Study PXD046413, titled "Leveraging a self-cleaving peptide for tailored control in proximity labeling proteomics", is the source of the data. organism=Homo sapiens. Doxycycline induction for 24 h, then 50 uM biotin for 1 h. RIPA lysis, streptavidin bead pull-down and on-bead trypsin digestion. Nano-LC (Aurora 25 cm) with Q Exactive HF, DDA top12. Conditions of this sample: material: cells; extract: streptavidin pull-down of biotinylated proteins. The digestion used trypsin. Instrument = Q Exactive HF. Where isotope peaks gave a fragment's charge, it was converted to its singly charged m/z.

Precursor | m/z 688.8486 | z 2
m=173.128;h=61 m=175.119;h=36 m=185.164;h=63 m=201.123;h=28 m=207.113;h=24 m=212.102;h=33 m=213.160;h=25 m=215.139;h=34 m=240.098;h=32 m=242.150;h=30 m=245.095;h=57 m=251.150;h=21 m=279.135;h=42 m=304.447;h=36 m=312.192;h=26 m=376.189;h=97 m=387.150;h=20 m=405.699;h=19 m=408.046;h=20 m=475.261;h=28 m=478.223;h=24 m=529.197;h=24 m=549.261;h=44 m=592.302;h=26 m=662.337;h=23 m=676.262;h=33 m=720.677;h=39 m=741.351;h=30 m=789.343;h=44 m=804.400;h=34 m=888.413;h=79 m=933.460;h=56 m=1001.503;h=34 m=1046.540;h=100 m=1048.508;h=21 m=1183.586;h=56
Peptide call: VLDFEHFLPM[Oxidation]L
Confidence: 0.99
Lower-ranked matches: nothing close
Modifications: oxidation on M10
Precursor error: -1.4 ppm
Explained intensity: 34%
Backbone bonds with an ion: 6 of 10
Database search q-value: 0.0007
Protein match: Myosin light polypeptide 6 (MYL6, P60660)
Residues: 64-74
Species: Homo sapiens
Neutral mass: 1375.683 Da
Cleavage: one end was not made by the enzyme
Explained peaks: 279.135 (y_2), 376.189 (y_3), 213.160 (b_2), 475.261 (b_4), 741.351 (b_6), 888.413 (b_7), 1001.503 (b_8), 215.139 (y_2-CH4SO), 312.192 (y_3-CH4SO), 185.164 (a_2), 529.197 (DFEH internal)